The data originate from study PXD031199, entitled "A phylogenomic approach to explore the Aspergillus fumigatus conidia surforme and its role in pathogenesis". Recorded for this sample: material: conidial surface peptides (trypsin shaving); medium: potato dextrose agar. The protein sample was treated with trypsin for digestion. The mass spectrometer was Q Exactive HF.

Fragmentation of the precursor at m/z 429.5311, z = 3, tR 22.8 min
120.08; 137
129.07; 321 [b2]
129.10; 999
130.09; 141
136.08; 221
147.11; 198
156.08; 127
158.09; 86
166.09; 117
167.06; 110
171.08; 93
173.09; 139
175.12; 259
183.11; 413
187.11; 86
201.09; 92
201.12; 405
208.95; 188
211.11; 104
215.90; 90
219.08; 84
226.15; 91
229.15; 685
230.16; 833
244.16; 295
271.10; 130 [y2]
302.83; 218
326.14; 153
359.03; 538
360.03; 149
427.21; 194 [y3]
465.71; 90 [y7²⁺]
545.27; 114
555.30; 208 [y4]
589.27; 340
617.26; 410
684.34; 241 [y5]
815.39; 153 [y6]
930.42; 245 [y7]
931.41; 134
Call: GAEVDMEKRHD - 0.99
Chemical formula: C51H83N17O20S | Calculated mass: 1285.5721 Da | Precursor error: -0.5 ppm | Explained intensity: 16% | Bonds covered: 7 of 10 | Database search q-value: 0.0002